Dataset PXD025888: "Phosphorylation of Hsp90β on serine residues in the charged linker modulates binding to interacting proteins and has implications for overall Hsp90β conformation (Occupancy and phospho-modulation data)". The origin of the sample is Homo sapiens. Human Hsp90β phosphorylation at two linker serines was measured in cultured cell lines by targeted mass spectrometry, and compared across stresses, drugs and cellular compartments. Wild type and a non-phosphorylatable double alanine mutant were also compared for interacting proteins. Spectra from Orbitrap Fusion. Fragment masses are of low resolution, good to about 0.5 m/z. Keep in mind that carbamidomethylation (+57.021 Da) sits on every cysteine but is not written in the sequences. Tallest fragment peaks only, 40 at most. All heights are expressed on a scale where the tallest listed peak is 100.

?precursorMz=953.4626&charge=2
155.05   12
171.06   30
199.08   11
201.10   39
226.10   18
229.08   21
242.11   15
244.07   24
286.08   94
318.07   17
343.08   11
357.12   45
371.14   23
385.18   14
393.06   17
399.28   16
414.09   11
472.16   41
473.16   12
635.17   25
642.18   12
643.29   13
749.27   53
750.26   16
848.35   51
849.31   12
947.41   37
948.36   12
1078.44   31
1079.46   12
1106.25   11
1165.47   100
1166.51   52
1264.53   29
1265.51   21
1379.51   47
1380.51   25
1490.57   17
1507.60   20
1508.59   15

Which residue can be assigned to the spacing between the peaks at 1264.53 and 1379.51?
Subtraction gives 114.98, which matches the residue mass of aspartate (D) (115.03).

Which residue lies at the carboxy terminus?
K = lysine.

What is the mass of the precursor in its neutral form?
From (m/z − 1.00728) × 2 we get 1904.911 Da.

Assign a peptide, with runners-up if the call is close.
GIDIQDVSMVVNYDMAK(+8.01)
Conf.: very strong, 99%

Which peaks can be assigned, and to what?
* 1165.47 = y10
* 286.08 = b3
* 749.27 = y6
* 1166.51 = y10 iso1
* 848.35 = y7
* 1379.51 = y12
* 357.12 = y3
* 472.16 = y4
* 947.41 = y8
* 1078.44 = y9
* 171.06 = b2
* 1264.53 = y11
* 1380.51 = y12 iso1
* 635.17 = y5
* 371.14 = a4
* 1265.51 = y11 iso1
* 1507.60 = y13
* 226.10 = y2
* 1490.57 = y13-NH3
* 399.28 = b4
* 750.26 = y6 iso1
* 1508.59 = y13 iso1
* 849.31 = y7 iso1
* 642.18 = b6
* 948.36 = y8 iso1
* 1079.46 = y9 iso1
* 155.05 = y1
* 473.16 = y4 iso1

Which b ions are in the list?
b2, b3, b4 and b6.

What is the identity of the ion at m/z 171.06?
At m/z 171.06: b2, corresponding to the first 2 residues (GI), charge 1+.

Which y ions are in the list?
y1, y2, y3, y4, y5, y6, y7, y8, y9, y10, y11, y12 and y13.